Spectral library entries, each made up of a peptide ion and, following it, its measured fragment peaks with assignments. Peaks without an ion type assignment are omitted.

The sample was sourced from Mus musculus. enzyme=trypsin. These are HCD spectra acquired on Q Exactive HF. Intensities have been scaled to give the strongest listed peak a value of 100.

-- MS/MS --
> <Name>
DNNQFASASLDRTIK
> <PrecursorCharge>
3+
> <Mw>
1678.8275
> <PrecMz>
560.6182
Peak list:
- 120.081; 48 immonium F
- 129.103; 53 y1-H2O
- 130.087; 38 y1-NH3
- 147.113; 66 y1
- 173.129; 22 int SL-CO
- 201.124; 17 int SL
- 212.067; 23 b2-H2O
- 213.051; 20 b2-NH3
- 230.077; 48 b2
- 243.110; 28 int NQ
- 327.094; 28 b3-NH3
- 344.120; 19 b3
- 416.752; 21 y7 2+
- 452.266; 17 y8 2+
- 495.786; 41 y9 2+
- 517.349; 23 y4
- 522.302; 17 y10-H2O 2+
- 531.303; 100 y10 2+
- 604.835; 69 y11 2+
- 614.363; 53 y5-H2O
- 632.381; 28 y5
- 660.358; 29 y12-NH3 2+
- 668.870; 15 y12 2+
- 717.371; 16 y13-NH3 2+
- 725.882; 28 y13 2+
- 745.458; 19 y6
- 832.495; 42 y7
- 903.525; 21 y8
- 990.561; 43 y9
- 1061.607; 37 y10
How sure: confident, 99%

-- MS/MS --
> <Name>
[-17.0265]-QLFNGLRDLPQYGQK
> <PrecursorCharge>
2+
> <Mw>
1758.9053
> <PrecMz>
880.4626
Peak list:
- 101.071; 29 immonium Q
- 120.081; 52 immonium F
- 129.102; 64 y1-H2O
- 130.087; 37 y1-NH3
- 136.076; 100 immonium Y
- 147.113; 75 y1
- 226.118; 20 int PQ
- 258.146; 22 y2-NH3
- 332.194; 53 y3
- 495.258; 34 y4
- 543.265; 16 b5
- 720.369; 52 y6
- 833.458; 18 y7
- 871.454; 18 parent-H2O 2+
- 871.952; 61 parent-NH3 2+
- 927.472; 58 b8
- 1040.552; 83 b9
- 1199.656; 86 y10-H2O
- 1265.672; 73 b11
- 1428.727; 27 b12
- 1485.762; 25 b13
- 1613.826; 18 b14
How sure: confident, 99%